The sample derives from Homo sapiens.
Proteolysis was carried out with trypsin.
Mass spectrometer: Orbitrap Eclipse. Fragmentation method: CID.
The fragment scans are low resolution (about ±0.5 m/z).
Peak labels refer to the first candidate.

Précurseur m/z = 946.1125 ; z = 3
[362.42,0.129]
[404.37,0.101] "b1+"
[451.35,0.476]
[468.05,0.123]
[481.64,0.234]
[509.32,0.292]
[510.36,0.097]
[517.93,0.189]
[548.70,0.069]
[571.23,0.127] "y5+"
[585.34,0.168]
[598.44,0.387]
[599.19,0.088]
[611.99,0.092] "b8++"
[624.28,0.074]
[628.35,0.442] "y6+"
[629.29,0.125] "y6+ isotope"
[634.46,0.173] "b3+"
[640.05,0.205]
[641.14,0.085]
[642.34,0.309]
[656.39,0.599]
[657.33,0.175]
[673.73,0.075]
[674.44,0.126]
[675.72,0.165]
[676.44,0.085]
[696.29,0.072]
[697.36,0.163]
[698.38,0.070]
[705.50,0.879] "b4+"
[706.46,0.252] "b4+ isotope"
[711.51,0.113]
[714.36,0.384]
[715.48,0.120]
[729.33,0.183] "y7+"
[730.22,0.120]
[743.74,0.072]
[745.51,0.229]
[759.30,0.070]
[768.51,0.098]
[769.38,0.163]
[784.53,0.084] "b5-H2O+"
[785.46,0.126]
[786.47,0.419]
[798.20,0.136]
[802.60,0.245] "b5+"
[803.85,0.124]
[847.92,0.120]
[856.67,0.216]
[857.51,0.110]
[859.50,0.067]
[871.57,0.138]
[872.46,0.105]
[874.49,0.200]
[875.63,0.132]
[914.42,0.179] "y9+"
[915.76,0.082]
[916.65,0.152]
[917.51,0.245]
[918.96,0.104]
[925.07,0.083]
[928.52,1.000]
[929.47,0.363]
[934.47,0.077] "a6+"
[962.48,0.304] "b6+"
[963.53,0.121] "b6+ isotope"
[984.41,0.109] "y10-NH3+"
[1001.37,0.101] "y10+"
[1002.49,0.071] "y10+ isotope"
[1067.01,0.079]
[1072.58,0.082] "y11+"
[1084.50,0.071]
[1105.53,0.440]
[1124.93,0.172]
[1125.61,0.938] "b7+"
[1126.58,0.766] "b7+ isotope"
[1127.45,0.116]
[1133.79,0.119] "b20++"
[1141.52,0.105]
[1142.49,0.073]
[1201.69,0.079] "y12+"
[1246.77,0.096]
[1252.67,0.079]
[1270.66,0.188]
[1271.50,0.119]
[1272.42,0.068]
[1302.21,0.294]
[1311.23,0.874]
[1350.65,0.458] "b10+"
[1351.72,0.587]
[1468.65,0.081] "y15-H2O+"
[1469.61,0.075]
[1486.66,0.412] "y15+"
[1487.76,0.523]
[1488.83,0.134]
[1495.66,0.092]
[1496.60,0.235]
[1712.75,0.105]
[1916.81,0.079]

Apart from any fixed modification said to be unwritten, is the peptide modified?
Yes. Modification list: a TMTpro tag on the N-terminus and carbamidomethylation on C6.

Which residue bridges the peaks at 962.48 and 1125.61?
They sit 163.13 apart, and that matches tyrosine (Y) (residue mass 163.06).

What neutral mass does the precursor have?
With 1.00728 as the proton mass, (m/z − 1.00728) × 3 = 2835.316 Da.

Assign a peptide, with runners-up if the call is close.
  (+304.21)-VTEAPC(+57.02)YPGAPSTEASGQTGPQEPT: 0.99

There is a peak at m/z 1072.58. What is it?
The peak at m/z 1072.58 belongs to y11+, i.e. the last 11 residues (ASGQTGPQEPT), charge 1+.

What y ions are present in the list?
y5, y6, y7, y9, y10, y11, y12 and y15.

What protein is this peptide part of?
Alpha-taxilin (TXLNA, P40222), residues 518 to 542.

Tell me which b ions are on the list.
b1, b3, b4, b5, b6, b7, b8, b10 and b20.